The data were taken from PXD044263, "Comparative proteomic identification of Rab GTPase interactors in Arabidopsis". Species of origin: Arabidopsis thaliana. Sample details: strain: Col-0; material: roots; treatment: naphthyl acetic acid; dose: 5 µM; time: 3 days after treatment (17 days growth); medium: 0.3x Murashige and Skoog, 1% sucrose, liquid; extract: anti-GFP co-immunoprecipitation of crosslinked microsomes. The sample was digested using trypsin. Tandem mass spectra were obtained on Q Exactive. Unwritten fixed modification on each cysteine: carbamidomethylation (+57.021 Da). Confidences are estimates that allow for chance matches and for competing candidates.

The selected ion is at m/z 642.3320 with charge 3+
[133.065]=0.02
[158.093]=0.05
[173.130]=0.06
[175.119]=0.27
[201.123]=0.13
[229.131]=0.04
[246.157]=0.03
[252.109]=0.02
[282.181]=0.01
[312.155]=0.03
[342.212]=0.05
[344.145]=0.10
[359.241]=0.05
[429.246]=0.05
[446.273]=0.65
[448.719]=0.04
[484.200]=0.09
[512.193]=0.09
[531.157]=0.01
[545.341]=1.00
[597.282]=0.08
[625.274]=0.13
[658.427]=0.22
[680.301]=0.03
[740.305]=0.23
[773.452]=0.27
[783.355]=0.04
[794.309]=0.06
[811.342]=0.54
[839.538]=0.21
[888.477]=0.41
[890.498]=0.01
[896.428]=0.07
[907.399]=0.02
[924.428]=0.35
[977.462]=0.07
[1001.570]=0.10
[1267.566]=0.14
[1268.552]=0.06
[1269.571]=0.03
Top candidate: MENHLDALLDDIVSLAR
P(correct): 0.99
Molecular formula: C82H137N23O28S
Calculated monoisotopic mass: 1923.9724 Da
Error: +0.9 ppm
Bond coverage: 13 of 16
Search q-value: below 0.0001
Precursor neutral mass: 1923.974 Da
Assignments: y1-NH3 = 158.093 | SL-CO internal = 173.130 | y1 = 175.119 | SL internal = 201.123 | y2-NH3 = 229.131 | y2 = 246.157 | NH internal = 252.109 | y3-NH3 = 342.212 | LDD internal = 344.145 | y3 = 359.241 | y4-NH3 = 429.246 | y4 = 446.273 | a4 = 484.200 | b4 = 512.193 | y5 = 545.341 | a5 = 597.282 | b5 = 625.274 | y6 = 658.427 | b6 = 740.305 | y7 = 773.452 | b7-NH3 = 794.309 | b7 = 811.342 | y8 = 888.477 | a8 = 896.428 | b8-NH3 = 907.399 | b8 = 924.428 | y9 = 1001.570 | b11 = 1267.566